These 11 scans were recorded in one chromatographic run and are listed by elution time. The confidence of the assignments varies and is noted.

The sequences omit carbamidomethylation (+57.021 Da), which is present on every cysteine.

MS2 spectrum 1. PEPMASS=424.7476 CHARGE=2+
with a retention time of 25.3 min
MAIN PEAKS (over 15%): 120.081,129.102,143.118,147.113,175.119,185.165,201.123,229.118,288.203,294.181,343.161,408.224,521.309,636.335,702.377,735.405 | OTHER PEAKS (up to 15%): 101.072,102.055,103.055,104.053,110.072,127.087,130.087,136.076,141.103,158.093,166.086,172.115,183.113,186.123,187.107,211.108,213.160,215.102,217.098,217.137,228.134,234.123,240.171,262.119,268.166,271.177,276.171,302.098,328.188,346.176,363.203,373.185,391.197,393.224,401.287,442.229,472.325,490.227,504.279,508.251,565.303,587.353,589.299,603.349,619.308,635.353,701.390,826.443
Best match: IVDLNFK
Confidence in the match: 0.95
Not ruled out: none in contention
Mods: none | Elemental formula: C40H65N9O11 | Backbone bonds with an ion: 6 of 6 | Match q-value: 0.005
Annotated peaks: 120.081 imm(F), 129.102 y1-H2O+, 130.087 y1-NH3+, 147.113 y1+, 185.165 a2+, 187.107 VD-CO internal, 201.123 DL-CO internal, 213.160 b2+, 215.102 VD internal, 228.134 LN internal, 229.118 DL internal, 234.123 NF-CO internal, 262.119 NF internal, 276.171 y2-H2O+, 294.181 y2+, 328.188 b3+, 343.161 DLN internal, 391.197 y3-NH3+, 408.224 y3+, 442.229 VDLN internal, 490.227 DLNF internal, 504.279 y4-NH3+, 521.309 y4+, 619.308 y5-NH3+, 636.335 y5+, 702.377 b6+, 735.405 y6+

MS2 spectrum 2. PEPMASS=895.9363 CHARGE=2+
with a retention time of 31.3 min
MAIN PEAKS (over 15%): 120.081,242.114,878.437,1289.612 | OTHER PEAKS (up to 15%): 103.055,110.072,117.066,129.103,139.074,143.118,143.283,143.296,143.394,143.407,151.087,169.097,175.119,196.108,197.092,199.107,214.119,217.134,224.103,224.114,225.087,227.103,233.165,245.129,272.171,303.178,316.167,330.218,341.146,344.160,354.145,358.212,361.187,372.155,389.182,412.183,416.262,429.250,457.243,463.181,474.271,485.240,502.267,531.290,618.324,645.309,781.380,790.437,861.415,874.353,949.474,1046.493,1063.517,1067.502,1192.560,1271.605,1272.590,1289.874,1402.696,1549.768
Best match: none found

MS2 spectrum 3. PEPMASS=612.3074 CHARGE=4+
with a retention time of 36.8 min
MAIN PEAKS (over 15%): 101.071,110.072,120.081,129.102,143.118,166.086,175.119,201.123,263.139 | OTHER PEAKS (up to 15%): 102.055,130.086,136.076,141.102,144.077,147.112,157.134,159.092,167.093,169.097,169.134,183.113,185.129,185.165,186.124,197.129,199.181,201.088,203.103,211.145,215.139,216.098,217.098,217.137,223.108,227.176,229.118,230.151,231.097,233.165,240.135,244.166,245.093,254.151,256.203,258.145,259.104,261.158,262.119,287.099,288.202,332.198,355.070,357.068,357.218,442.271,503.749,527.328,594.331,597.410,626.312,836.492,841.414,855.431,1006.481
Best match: no reliable match

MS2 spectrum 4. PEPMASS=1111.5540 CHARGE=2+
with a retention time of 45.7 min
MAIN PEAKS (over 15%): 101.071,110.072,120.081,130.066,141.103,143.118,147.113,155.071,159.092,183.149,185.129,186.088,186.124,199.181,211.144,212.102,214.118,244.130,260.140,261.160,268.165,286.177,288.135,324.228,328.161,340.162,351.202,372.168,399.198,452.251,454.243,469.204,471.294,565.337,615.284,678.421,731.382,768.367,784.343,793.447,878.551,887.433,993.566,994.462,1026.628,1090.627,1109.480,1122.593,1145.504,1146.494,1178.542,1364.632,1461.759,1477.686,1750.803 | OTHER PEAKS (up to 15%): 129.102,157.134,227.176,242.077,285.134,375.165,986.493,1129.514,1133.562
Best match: IATWSSDPNQESLDLLTGFK
Confidence in the match: 0.99
Not ruled out: none in contention
Mods: none | Elemental formula: C99H152N24O34 | Backbone bonds with an ion: 11 of 19 | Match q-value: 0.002 | Protein match: RecBCD enzyme subunit RecB (recB, A0AA91I5N9)
Annotated peaks: 101.071 imm(Q), 120.081 imm(F), 129.102 y1-H2O+, 147.113 y1+, 157.134 a2+, 159.092 imm(W), 185.129 b2+, 268.165 b3-H2O+, 286.177 b3+, 340.162 PNQ internal, 351.202 y3+, 375.165 TWS internal, 452.251 y4+, 454.243 b4-H2O+, 469.204 PNQE internal, 565.337 y5+, 678.421 y6+, 731.382 y13++, 793.447 y7+, 993.566 y9+, 1122.593 y10+, 1461.759 y13+

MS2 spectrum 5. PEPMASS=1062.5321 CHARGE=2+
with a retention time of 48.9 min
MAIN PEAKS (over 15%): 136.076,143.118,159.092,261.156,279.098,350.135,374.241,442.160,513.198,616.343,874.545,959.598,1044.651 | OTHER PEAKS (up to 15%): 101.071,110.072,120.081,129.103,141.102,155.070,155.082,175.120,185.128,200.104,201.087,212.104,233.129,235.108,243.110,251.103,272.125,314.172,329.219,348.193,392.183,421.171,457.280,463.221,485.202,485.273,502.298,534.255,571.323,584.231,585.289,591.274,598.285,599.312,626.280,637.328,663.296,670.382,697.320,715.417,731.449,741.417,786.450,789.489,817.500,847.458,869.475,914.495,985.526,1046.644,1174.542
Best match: none found

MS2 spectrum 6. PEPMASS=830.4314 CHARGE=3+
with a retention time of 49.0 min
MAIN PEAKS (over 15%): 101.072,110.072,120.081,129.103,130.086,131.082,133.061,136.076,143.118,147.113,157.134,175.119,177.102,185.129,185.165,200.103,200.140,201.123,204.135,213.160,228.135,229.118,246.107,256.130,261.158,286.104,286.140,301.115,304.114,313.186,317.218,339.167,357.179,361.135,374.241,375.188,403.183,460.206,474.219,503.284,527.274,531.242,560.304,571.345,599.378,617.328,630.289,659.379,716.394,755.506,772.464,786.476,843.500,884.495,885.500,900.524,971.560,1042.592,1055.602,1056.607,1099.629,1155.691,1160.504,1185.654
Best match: not identified

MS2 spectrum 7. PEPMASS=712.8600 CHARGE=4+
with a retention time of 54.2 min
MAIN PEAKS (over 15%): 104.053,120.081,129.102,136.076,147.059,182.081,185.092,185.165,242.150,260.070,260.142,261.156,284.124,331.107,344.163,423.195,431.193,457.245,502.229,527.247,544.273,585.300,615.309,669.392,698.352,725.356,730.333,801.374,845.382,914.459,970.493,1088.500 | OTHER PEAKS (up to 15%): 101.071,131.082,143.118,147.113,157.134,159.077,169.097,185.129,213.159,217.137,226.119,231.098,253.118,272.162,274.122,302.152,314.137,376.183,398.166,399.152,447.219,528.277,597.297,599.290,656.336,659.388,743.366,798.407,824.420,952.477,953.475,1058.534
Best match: SALQNAASVAGLMITTEVM[Oxidation]IADSPAENK
Confidence in the match: 0.55
Not ruled out: SALQNAASVAGLM[Oxidation]ITTEVMIADSPAENK - 0.35
Protein match: Chaperonin GroEL (groEL, A0A177MVA3)
Annotated peaks (first sequence): 101.071 imm(Q), 104.053 imm(M), 129.102 y1-H2O+, 131.082 y2++, 147.113 y1+, 159.077 b2+, 261.156 y2+, 272.162 b3+, 585.300 b6+, 656.336 b7+, 725.356 b8-H2O+, 743.366 b8+, 824.420 b9-H2O+, 952.477 b11-H2O+, 953.475 b11-NH3+, 970.493 b11+

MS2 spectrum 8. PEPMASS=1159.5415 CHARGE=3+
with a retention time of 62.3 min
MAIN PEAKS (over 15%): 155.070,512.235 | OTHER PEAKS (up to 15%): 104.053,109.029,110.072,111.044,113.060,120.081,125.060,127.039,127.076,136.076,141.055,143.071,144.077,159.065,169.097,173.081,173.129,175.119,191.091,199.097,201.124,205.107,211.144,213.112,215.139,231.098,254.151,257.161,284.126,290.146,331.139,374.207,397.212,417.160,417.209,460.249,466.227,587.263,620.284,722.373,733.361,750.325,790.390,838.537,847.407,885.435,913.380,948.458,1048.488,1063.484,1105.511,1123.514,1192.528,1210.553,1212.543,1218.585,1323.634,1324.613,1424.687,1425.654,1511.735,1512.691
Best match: TVPADLDPLYYGLTEADMSTLFDTGGLCGIDR
Confidence in the match: 0.90
Not ruled out: none in contention
Mods: only the fixed ones | Elemental formula: C152H234N36O53S2 | Backbone bonds with an ion: 13 of 31 | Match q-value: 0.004 | Protein match: 2-oxoglutarate dehydrogenase E1 component (sucA, A0A291IK60)
Annotated peaks: 104.053 imm(M), 120.081 imm(F), 136.076 imm(Y), 173.129 a2+, 175.119 y1+, 201.124 b2+, 284.126 PAD internal, 290.146 y2+, 374.207 PLY internal, 417.160 TEAD internal, 460.249 y4+, 466.227 b5-H2O+, 512.235 PADLD internal, 620.284 y5+, 733.361 y6+, 790.390 y7+, 847.407 y8+, 948.458 y9+, 1063.484 y10+, 1210.553 y11+, 1323.634 y12+, 1424.687 y13+

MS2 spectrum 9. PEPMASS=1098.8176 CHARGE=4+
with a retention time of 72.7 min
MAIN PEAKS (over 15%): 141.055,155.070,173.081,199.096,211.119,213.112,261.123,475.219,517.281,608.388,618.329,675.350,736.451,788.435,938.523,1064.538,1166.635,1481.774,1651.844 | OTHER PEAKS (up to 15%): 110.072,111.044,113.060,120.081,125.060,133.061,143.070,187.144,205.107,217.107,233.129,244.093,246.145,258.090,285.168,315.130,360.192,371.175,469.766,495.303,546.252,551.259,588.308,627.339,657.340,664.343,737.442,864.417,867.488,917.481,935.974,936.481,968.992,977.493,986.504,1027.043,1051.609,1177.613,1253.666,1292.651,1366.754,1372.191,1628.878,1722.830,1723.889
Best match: ARPLIQM[Oxidation]ALDSLDFDQTVALADK[Acetyl]VAPYVDIFEIGTPCIK
Confidence in the match: 0.55
Not ruled out: another sequence or form - 0.45
Annotated peaks: 120.081 imm(F), 211.119 b2-NH3+, 360.192 PYV internal, 371.175 PCI internal, 475.219 PYVD internal, 517.281 y4+, 588.308 PYVDI internal, 618.329 y5+, 657.340 y6-H2O+, 675.350 y6+, 788.435 y7+, 917.481 y8+, 1064.538 y9+, 1292.651 y11+, 1651.844 y14+

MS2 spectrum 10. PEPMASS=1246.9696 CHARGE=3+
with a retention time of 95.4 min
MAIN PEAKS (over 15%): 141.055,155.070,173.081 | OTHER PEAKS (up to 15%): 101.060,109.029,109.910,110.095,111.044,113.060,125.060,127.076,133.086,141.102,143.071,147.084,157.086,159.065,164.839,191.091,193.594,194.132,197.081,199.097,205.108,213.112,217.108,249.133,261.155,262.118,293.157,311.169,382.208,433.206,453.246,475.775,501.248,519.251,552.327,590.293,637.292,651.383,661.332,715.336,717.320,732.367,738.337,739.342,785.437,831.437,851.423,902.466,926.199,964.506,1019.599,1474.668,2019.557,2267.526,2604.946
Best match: unidentified

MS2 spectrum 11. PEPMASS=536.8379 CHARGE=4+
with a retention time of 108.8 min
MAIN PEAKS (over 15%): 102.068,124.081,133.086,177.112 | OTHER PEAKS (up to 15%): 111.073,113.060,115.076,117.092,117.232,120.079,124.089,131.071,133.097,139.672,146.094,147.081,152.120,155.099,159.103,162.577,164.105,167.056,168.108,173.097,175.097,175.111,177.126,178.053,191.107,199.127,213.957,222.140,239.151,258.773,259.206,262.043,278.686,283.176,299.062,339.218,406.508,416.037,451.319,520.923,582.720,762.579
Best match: unidentified

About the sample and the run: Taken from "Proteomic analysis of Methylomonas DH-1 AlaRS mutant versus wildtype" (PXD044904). organism=Methylomonas sp. Recorded for this sample: strain: DH-1; material: cells; medium: nitrate mineral salts medium with 20% methane. Digestion of the proteins employed trypsin. The spectra come from Q Exactive Plus, and fragmentation was by HCD.